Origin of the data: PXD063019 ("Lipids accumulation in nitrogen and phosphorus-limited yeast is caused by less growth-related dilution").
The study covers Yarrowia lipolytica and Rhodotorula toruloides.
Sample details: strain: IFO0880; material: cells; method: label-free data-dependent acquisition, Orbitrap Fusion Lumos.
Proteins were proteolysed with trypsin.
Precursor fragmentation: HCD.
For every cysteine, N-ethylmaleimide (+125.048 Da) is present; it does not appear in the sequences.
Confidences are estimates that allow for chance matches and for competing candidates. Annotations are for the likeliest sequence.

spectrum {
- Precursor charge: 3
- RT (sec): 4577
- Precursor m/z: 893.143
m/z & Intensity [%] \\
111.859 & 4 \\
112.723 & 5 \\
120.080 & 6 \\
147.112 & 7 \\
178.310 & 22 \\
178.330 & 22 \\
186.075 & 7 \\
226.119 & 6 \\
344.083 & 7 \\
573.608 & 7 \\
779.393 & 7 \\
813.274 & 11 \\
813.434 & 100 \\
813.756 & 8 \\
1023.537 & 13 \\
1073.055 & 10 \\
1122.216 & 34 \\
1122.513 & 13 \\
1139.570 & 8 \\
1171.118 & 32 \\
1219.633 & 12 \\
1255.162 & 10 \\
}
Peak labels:
y20(2+)	1073.055
y22(2+)	1171.118
y23(2+)	1219.633
y23(3+)	813.434
y24(2+)	1255.162
Call: APAPPVVGEGNSSLVIIDDDVSTLRR
ID confidence: 60%
Alternatives: -
Measured neutral mass: 2676.407 Da